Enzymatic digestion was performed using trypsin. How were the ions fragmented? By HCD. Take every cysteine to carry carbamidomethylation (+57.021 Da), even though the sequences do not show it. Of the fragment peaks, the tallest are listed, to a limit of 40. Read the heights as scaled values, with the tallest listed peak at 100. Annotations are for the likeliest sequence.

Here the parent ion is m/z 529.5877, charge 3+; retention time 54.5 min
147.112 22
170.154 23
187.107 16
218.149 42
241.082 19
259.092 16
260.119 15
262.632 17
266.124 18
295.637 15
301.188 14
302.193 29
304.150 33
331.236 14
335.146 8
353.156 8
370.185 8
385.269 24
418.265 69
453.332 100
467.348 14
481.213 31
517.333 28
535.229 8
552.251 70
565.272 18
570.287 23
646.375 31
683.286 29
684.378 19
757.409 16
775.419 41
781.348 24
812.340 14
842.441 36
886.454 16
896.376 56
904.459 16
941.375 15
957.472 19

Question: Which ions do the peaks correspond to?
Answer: 147.112 -> y1, 218.149 -> y2, 331.236 -> y3, 418.265 -> y4, 517.333 -> y5, 646.375 -> y6, 775.419 -> y7, 904.459 -> y8, 353.156 -> b3, 481.213 -> b4, 552.251 -> b5, 683.286 -> b6, 812.340 -> b7, 941.375 -> b8, 757.409 -> y7-H2O, 886.454 -> y8-H2O, 335.146 -> b3-H2O, 535.229 -> b5-NH3, 187.107 -> int VS, 241.082 -> int EE-H2O, 259.092 -> int EE, 266.124 -> int QH

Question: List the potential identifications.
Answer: SQHQAMEEEVSIAK
Confidence: very strong, 99%
Not ruled out: none